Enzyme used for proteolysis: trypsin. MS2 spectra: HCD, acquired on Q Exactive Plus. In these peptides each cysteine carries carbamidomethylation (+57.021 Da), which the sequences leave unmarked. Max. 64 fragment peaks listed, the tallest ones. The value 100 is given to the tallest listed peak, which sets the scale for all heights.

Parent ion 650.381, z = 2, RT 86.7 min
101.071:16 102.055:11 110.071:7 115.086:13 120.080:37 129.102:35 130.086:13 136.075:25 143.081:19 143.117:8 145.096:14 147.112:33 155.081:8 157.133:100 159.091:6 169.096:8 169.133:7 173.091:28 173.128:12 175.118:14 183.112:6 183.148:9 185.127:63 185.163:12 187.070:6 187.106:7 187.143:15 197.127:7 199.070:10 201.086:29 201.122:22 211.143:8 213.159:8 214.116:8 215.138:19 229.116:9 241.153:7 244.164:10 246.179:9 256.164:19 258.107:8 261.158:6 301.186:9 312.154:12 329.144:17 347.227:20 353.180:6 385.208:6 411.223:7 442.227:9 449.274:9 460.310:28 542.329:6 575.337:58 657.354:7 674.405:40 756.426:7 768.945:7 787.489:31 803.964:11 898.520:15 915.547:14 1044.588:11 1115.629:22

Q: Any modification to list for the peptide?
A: Yes, specifically deamidation on N8.

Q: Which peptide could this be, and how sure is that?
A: AIAEQLVN(+0.98)LTVK
Confidence: confident, 99%

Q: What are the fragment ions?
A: Q immonium (101.07); E immonium (102.06); y1-18 (129.10); y1-17 (130.09); y1 (147.11); a2 (157.13); AE-28 internal (173.09); TV-28 internal (173.13); TV-18 internal (183.11); b2 (185.13); LV-28 internal (185.16); LT-28 internal (187.14); LT-18 internal (197.13); AE internal (201.09); TV internal (201.12); LV internal (213.16); LT internal (215.14); N(+0.98)L internal (229.12); y2 (246.18); b3 (256.16); EQ internal (258.11); AEQ internal (329.14); y3 (347.23); b4 (385.21); IAEQ internal (442.23); y8-18^2 (449.27); y4 (460.31); y5 (575.34); y6 (674.41); y7 (787.49); y8-17 (898.52); y8 (915.55); y9 (1044.59); y10 (1115.63)

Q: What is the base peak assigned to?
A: m/z 157.133 is assigned as a2, that is, the first 2 residues (AI), charge 1+, minus CO.

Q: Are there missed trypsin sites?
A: Missed sites: 0.

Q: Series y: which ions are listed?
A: y1, y2, y3, y4, y5, y6, y7, y8, y9 and y10.

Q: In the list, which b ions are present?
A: b2, b3 and b4.